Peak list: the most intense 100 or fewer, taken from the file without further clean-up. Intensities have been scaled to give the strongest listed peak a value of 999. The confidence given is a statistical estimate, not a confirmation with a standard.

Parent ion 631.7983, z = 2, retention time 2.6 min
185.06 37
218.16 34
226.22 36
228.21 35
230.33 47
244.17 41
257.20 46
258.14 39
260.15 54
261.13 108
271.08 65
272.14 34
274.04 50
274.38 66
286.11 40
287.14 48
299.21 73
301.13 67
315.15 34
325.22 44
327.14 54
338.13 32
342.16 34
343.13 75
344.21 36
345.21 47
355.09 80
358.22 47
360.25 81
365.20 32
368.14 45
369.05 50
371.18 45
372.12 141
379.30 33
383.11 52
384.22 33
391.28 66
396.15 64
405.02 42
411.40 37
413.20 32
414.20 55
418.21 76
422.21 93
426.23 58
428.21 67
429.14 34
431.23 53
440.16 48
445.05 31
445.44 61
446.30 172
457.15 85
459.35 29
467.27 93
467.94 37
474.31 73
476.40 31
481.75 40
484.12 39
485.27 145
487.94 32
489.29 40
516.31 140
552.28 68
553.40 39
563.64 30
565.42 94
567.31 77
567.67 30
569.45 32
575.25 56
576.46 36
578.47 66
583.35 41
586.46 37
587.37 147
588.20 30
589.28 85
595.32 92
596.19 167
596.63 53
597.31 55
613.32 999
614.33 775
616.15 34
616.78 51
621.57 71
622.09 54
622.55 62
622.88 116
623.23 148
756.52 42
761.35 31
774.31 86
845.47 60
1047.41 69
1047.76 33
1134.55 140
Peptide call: KSSDAQAEEAAR
Est. probability: 90%
Chemical formula: C49H83N17O22
Precursor error: -6.2 ppm
Bonds covered: 6 of 11
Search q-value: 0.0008
Source protein: Uncharacterized protein (AB1Y20_023197, A0AB34JER7)
Location: 933-944
Order not shown by the fragments: S3-D4, Q6-A7, E9-R12
Fragment matches: 228.21 = y2-18 | 286.11 = b3-17 | 299.21 = y3-18 | 418.21 = b4 | 428.21 = y4-18 | 446.30 = y4 | 489.29 = b5 | 575.25 = y5 | 589.28 = a6 | 622.88 = parent-18^2 | 774.31 = y7 | 845.47 = y8 | 1047.41 = y10 | 1134.55 = y11

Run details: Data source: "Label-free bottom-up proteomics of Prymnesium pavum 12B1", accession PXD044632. The sample analysed here came from Prymnesium parvum. Sample conditions: strain: 12B1; material: lyophilized cell pellet; extract: tryptic peptides (urea/SDS lysate). Digestion of the proteins employed trypsin. MS instrument: Orbitrap Fusion | fragmentation: CID. MS2 resolution: low (0.5 m/z tolerance).